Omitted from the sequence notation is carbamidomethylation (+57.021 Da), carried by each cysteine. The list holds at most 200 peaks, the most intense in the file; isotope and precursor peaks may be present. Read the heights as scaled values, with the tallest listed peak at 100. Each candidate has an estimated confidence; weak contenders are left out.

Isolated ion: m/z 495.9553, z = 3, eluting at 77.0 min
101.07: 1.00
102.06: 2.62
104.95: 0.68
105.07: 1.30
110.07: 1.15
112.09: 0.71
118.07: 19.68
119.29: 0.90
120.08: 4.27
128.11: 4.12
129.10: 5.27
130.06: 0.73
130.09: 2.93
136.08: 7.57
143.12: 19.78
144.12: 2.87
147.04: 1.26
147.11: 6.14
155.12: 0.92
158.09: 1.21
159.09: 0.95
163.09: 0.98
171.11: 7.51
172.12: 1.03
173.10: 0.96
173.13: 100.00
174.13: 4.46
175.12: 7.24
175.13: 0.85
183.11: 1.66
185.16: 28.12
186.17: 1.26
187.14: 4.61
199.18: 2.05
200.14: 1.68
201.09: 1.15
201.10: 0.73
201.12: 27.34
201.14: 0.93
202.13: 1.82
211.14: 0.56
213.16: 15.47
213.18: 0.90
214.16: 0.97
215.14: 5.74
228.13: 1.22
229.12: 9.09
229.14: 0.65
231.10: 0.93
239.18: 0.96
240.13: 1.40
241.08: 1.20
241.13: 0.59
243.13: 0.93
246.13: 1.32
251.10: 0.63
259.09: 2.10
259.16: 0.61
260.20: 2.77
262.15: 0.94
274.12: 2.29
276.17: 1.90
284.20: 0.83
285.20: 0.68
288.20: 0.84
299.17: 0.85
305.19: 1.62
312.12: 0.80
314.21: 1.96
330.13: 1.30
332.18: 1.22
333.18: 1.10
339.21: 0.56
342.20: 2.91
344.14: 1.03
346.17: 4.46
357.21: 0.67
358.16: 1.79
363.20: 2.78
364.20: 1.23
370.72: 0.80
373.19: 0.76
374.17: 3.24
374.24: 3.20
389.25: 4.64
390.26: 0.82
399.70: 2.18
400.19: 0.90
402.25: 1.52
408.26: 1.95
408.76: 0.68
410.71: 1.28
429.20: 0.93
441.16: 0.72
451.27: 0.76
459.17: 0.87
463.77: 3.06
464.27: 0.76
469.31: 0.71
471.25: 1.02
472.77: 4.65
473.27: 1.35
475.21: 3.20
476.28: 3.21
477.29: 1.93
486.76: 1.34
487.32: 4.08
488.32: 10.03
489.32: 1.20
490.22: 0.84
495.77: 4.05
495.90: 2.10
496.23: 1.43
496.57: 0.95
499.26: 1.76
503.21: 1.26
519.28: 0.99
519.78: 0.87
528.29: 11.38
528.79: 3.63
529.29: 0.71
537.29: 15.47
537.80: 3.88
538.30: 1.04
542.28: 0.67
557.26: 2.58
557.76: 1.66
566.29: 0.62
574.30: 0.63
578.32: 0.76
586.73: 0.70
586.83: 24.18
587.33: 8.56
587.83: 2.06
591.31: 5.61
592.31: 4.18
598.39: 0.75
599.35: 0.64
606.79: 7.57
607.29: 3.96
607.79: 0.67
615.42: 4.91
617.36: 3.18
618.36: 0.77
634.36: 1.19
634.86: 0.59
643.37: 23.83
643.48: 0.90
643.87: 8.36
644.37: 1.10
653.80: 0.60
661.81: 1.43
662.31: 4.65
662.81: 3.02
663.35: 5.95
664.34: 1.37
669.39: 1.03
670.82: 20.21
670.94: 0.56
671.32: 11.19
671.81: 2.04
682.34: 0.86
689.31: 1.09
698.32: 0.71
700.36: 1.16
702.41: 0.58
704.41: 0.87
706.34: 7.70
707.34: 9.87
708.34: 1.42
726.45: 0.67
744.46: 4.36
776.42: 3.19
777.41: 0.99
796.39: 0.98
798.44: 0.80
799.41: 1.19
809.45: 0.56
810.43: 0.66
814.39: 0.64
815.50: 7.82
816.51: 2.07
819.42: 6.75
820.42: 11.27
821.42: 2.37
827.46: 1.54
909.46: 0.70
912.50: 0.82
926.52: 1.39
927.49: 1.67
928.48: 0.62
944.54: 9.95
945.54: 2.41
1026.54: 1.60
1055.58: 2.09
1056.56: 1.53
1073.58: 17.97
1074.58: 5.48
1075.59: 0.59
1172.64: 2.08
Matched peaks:
y1 +K: 147.11
y2 +L: 260.20
y3 +N: 374.24
y4 +L: 487.32
y5 +K: 615.42
y6 +E: 744.46
y7 +A: 815.50
y7²⁺: 408.26
y8 +E: 944.54
y8²⁺: 472.77
y9 +E: 1073.58
y9²⁺: 537.29
y10 +V: 1172.64
y10²⁺: 586.83
y11²⁺ +I: 643.37
b2 +SI: 201.12
b3 +I: 314.21
y1-H2O: 129.10
y1-NH3: 130.09
y3-NH3: 357.21
y4-H2O: 469.31
y5-NH3: 598.39
y6-H2O: 726.45
y8-H2O²⁺: 463.77
y9-H2O: 1055.58
y9-NH3: 1056.56
y9-H2O²⁺: 528.29
y10-NH3²⁺: 578.32
y11-H2O²⁺: 634.36
b2-H2O: 183.11
a2: 173.13
int(IV-CO): 185.16
int(LN-CO): 200.14
int(EA): 201.09
int(IV): 213.16
int(LN): 228.13
int(VE): 229.12
int(EE-CO): 231.10
int(EE-H2O): 241.08
int(EE): 259.09
int(EEA-H2O): 312.12
int(EEA): 330.13
int(IVE): 342.20
int(VEE): 358.16
int(VEEA): 429.20
int(EEAE): 459.17
int(IVEE): 471.25
imm E: 102.06
a2 iso1: 174.13
a2 iso2: 175.13
int(IV-CO) iso1: 186.17
b2 iso1: 202.13
int(IV) iso1: 214.16
y7²⁺ iso1: 408.76
y8-H2O²⁺ iso1: 464.27
y8²⁺ iso1: 473.27
y9-H2O²⁺ iso1: 528.79
y9-H2O²⁺ iso2: 529.29
y9²⁺ iso1: 537.80
y9²⁺ iso2: 538.30
y10²⁺ iso1: 587.33
y10²⁺ iso2: 587.83
y11²⁺ iso1: 643.87
y11²⁺ iso2: 644.37
y7 iso1: 816.51
y8 iso1: 945.54
y9 iso1: 1074.58
y9 iso2: 1075.59
Interpretation: SIIVEEAEKLNLK
ID confidence: 0.99
Elemental formula: C66H116N16O22
Precursor mass error: -0.6 ppm
Matched intensity: 56%
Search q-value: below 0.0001

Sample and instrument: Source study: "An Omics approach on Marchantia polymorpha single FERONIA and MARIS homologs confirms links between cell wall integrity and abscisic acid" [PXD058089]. The sample material stems from Marchantia polymorpha. Sample details: run type: fraction series; material: thallus with rhizoids; pooled conditions: Tak-1, Tak-2, Mpfer-1, Mpmri-1; extract: strong cation exchange fractionation; fraction: SCX fraction 8. Digested with trypsin. Acquisition details: instrument Q Exactive Plus, fragmentation HCD.